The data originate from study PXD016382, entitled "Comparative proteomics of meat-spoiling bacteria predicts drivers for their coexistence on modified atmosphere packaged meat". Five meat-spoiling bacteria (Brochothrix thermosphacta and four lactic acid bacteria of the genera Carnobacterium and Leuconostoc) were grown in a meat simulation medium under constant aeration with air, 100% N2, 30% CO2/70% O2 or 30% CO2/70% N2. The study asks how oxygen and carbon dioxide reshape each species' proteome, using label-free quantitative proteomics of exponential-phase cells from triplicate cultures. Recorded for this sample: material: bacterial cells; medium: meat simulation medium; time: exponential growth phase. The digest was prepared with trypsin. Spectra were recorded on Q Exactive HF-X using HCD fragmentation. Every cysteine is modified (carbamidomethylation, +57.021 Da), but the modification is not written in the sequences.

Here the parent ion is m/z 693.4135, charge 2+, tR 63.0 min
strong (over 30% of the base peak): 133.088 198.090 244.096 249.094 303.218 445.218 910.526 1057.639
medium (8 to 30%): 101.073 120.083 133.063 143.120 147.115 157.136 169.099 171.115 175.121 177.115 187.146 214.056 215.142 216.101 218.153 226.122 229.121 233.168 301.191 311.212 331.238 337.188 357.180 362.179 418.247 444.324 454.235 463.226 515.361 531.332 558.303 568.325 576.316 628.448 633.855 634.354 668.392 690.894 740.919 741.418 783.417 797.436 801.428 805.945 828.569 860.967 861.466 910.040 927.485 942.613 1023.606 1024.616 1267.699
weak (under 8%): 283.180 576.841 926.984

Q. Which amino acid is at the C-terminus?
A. Lysine (K).

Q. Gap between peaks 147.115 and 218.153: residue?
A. Gap of 71.038 observed, consistent with residue mass 71.037 for alanine (A).

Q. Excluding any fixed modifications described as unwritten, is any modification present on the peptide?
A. No modification to report.

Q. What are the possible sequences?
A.
1) GSAIDNSILALIAK, probability 99%

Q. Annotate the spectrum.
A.
  198.090 b3-H2O
  1057.639 y10
  216.101 b3
  628.448 y6
  218.153 y2
  942.613 y9
  331.238 y3
  515.361 y5
  828.569 y8
  444.324 y4
  147.115 y1

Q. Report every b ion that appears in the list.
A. b3.

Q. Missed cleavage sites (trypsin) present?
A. Missed cleavages: none.

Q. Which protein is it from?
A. Ribonuclease M5 (rnmV, A0AAW9JRD6, Carnobacterium maltaromaticum), residues 32 to 45.

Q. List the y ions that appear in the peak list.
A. y1, y2, y3, y4, y5, y6, y8, y9 and y10.